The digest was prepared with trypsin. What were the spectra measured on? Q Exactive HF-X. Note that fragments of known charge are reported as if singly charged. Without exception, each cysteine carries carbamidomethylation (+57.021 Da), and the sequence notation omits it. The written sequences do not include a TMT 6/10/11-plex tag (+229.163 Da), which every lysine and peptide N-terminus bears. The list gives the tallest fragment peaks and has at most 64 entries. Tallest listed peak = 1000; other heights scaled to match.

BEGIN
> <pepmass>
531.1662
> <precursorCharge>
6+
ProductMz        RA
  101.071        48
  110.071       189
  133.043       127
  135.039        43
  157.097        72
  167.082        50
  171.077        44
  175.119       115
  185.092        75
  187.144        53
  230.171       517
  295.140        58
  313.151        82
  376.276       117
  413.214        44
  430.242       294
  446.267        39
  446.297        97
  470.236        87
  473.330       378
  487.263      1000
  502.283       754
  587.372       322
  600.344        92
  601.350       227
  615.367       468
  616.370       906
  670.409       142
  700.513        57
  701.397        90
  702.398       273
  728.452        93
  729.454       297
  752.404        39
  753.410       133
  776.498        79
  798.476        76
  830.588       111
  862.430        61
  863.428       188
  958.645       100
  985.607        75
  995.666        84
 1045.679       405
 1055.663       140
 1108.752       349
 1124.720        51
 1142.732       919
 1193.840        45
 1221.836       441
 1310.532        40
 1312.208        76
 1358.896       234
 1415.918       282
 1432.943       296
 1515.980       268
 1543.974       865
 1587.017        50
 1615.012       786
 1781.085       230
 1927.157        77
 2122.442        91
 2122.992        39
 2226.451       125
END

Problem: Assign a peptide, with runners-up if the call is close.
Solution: LKPPTLIHGQAPSAGLPSQKPK (99%)

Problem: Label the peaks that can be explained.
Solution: 376.276 [y1 +K], 473.330 [y2 +P], 830.588 [y3 +K], 958.645 [y4 +Q], 1045.679 [y5 +S], 1142.732 [y6 +P], 700.513 [b2 +LK], 995.666 [b5 +PPT], 1108.752 [b6 +L], 1221.836 [b7 +I], 1358.896 [b8 +H], 1415.918 [b9 +G], 1543.974 [b10 +Q], 1615.012 [b11 +A], 1927.157 [b15], 1124.720 [y6-H2O], 1781.085 [b13-H2O], 1193.840 [a7], 1515.980 [a10], 1587.017 [a11], 157.097 [internal PS-CO], 167.082 [internal PS-H2O], 185.092 [internal PS], 295.140 [internal PSQ-H2O], 313.151 [internal PSQ], 670.409 [internal PSQK], 101.071 [Imm-Q], 110.071 [Imm-H], 230.171 [cleaved tag]

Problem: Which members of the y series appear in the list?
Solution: y1, y2, y3, y4, y5 and y6.

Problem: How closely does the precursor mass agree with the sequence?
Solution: Theoretical m/z = 531.1660, thus error = +0.4 ppm.

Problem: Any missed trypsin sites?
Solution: No missed sites.